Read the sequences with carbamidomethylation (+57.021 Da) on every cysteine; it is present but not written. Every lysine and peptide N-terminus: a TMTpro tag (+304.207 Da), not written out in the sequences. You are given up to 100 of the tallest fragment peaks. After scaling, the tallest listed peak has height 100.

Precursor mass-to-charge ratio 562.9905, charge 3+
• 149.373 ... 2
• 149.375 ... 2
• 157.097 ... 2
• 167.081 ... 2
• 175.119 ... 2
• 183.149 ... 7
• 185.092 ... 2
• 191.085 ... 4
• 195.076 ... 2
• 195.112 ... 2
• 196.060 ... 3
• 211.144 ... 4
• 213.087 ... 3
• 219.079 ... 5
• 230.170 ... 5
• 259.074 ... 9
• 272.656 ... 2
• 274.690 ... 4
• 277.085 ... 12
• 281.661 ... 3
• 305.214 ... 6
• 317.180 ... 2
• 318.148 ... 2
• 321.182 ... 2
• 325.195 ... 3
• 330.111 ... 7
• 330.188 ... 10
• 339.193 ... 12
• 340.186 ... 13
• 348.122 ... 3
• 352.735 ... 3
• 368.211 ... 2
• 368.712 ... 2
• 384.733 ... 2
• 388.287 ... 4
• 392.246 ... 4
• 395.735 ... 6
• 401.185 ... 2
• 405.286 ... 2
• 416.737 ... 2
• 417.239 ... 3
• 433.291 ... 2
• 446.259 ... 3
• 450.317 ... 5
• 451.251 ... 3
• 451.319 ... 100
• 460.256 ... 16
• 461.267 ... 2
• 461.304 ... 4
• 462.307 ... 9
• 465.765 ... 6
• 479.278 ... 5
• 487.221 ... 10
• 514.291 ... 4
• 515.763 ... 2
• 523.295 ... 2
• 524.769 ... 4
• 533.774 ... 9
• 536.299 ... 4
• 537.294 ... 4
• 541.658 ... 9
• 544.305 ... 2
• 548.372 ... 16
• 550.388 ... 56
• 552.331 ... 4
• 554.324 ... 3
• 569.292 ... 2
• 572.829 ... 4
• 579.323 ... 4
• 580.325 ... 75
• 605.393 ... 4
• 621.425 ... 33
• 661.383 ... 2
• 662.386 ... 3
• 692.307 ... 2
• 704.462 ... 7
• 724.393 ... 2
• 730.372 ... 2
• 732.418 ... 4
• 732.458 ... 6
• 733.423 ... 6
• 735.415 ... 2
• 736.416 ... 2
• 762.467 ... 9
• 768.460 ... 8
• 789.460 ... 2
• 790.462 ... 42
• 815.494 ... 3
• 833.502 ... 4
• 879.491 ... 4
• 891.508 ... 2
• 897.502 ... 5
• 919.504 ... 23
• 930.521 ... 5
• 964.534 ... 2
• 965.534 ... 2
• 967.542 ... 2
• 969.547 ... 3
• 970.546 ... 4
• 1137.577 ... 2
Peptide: SSTPIEM[+15.9949]AVK
Match probability: 99%
Lower-ranked matches: none
Molecular formula: C61[13C]14H129N13[15N]4O23S
Calculated monoisotopic mass: 1685.9519 Da
Precursor mass error: -1.3 ppm
Intensity explained: 66%
Backbone bonds with an ion: 8 of 9
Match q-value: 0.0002
Order not shown by the fragments: P4-I5
Annotation: PI-CO internal (183.149), M[+15.9949]A-CO internal (191.085), PI internal (211.144), M[+15.9949]A internal (219.079), EM[+15.9949]-H2O internal (259.074), EM[+15.9949] internal (277.085), intact tag (305.214), M[+15.9949]AV internal (318.148), EM[+15.9949]A-H2O internal (330.111), PIE internal (340.186), EM[+15.9949]A internal (348.122), y4-CH4SO++ (352.735), y4++ (384.733), b1+ (392.246), y1+ (451.319), b2-H2O+ (461.267), b2+ (479.278), PIEM[+15.9949] internal (487.221), precursor-CH4SO+++ (541.658), y2+ (550.388), a3+ (552.331), y7++ (554.324), b3+ (580.325), y3+ (621.425), y4-CH4SO+ (704.462), a5+ (762.467), y4+ (768.460), b5+ (790.462), y5-CH4SO+ (833.502), y5-H2O+ (879.491), a6+ (891.508), y5+ (897.502), b6+ (919.504), b8+ (1137.577)

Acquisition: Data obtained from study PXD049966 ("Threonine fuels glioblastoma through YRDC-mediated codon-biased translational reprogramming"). Sample from Homo sapiens. The study asks how threonine and the tRNA t6A-modifying enzyme YRDC support elevated translation in glioblastoma stem cells. Proteomes of patient-derived glioblastoma stem cells grown in control or threonine-altered medium were compared using multiplexed TMTpro labelling. Cell pellets lysed in NP-40 buffer with protease and phosphatase inhibitors; 50 µg protein trypsin-digested, TMTpro labelled, fractionated, and analysed on an Orbitrap Fusion Lumos with MS2 acquisition. Recorded for this sample: strain: GSC456; material: glioblastoma stem cells; health: glioblastoma; fraction: 04. The digesting enzyme was trypsin. The spectra come from Orbitrap Fusion Lumos, and fragmentation was by HCD.